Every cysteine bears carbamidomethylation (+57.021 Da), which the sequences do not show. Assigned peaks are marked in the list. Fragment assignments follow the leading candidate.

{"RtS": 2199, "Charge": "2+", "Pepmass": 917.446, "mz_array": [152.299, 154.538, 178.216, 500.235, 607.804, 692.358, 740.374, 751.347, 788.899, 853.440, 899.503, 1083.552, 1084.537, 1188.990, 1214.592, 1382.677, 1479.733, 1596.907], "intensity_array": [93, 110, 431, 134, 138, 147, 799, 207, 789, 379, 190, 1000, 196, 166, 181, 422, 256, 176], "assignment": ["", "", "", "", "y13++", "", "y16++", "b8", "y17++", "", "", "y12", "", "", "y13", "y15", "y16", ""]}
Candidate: AADPPPAMPQAAGAGGPTTR (probable)
Modified residues: none; Elemental formula: C77H124N24O26S; Monoisotopic mass: 1832.8839 Da; Intensity explained: 65%; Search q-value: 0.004; Protein's organism: Homo sapiens; Cleavage: one end was not made by the enzyme

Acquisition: Organism: Homo sapiens. Sample conditions: material: retinal pigment epithelium, organelle-enriched fraction; clinical group: early AMD (Minnesota Grading System stage 2). Digestion protease: trypsin. Source instrument: Orbitrap Fusion Lumos.